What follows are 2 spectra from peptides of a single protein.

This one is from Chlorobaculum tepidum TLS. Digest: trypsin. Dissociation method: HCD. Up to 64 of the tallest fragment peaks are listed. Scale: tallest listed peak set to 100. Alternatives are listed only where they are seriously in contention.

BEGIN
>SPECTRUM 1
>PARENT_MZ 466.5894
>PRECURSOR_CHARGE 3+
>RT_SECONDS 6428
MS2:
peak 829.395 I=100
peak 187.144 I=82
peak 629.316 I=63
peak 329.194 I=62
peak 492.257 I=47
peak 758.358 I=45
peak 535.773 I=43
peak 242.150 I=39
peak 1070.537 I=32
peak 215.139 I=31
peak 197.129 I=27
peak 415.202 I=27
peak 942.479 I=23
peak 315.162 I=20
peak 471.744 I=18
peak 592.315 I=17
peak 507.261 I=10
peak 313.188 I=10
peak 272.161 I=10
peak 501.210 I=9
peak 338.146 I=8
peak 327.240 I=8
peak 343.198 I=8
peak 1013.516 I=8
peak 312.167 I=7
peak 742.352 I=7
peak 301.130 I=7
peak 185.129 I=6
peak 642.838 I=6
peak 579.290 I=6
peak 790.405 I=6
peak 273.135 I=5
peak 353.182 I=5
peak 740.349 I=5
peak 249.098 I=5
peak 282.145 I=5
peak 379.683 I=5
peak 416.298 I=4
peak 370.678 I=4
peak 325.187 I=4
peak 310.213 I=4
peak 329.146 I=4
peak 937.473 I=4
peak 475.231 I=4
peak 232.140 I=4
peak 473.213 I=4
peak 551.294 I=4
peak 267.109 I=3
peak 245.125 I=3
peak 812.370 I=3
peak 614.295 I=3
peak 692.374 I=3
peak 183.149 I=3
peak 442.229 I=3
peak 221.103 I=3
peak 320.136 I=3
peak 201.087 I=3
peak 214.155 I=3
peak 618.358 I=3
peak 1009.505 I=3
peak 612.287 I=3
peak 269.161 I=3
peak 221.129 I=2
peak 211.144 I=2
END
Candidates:
1) LTLGAIAEHYPGR	very high, 99%
Assigned peaks: 185.129 int AI, 187.144 a_2, 197.129 b_2-H2O, 201.087 int AE, 215.139 b_2, 232.140 y_2, 242.150 int LGA, 249.098 int EH-H2O, 267.109 int EH, 272.161 int TLG, 273.135 int HY-CO, 301.130 int HY, 310.213 b_3-H2O, 312.167 y_3-NH3, 313.188 int GAIA, 315.162 y_5^2, 320.136 int AEH-H2O, 329.194 y_3, 338.146 int AEH, 343.198 int TLGA, 370.678 y_6-H2O^2, 379.683 y_6^2, 415.202 y_7^2, 471.744 y_8^2, 475.231 y_4-NH3, 492.257 y_4, 501.210 int AEHY, 507.261 y_9^2, 535.773 y_10^2, 592.315 y_11^2, 612.287 y_5-NH3, 629.316 y_5, 642.838 y_12^2, 740.349 y_6-H2O, 758.358 y_6, 812.370 y_7-NH3, 829.395 y_7, 942.479 y_8, 1013.516 y_9, 1070.537 y_10

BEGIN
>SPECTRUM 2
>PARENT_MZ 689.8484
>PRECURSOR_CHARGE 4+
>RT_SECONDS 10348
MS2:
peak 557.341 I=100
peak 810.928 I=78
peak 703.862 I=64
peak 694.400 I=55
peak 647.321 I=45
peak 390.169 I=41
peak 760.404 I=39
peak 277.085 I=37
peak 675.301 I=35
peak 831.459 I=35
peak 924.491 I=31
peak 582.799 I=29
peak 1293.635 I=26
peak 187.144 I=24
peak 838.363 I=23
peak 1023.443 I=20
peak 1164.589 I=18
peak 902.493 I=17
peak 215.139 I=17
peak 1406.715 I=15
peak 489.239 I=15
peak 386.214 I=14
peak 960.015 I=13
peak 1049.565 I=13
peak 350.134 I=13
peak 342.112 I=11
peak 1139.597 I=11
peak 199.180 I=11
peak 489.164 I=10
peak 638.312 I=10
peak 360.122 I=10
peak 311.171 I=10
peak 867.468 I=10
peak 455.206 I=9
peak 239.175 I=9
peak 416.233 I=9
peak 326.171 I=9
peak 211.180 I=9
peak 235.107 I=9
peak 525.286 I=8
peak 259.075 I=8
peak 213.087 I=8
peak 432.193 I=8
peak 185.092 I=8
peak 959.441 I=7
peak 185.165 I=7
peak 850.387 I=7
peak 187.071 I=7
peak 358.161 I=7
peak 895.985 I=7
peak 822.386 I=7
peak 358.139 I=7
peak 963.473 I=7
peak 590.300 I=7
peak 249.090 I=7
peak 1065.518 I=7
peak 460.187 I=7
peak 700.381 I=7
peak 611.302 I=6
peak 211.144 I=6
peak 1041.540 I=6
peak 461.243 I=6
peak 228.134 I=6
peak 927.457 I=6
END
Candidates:
1) M[Oxidation]ELVGEYAGGITLIEDFAHHPTAIR	very high, 99%
Assigned peaks: 187.071 int GE, 187.144 int IT-CO, 213.087 b_2-CH4SO, 215.139 int IT, 228.134 int GGI, 235.107 int YA, 249.090 a_2, 259.075 b_2-H2O, 277.085 b_2, 326.171 b_3-CH4SO, 350.134 int GEY, 358.161 int IED, 390.169 b_3, 416.233 y_7^2, 461.243 a_4, 489.239 b_4, 525.286 y_9^2, 557.341 y_5, 582.799 y_10^2, 611.302 b_6-CH4SO, 638.312 y_11-H2O^2, 647.321 y_11^2, 675.301 b_6, 694.400 y_6, 703.862 y_12^2, 760.404 y_13^2, 810.928 y_14^2, 831.459 y_7, 838.363 b_7, 867.468 y_15^2, 895.985 y_16^2, 902.493 y_8, 924.491 y_17^2, 959.441 b_10-CH4SO, 960.015 y_18^2, 1023.443 b_10, 1041.540 y_19^2, 1049.565 y_9, 1164.589 y_10, 1293.635 y_11, 1406.715 y_12

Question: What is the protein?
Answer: UDP-N-acetylmuramate:L-alanyl-gamma-D-glutamyl-meso-diaminopimelate ligase (mpl, Q8KCE3).

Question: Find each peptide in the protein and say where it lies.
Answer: MELVGEYAGGITLIEDFAHHPTAIR (323-347), LTLGAIAEHYPGR (348-360).

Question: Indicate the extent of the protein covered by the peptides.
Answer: 8% coverage, from 38 of 474 residues.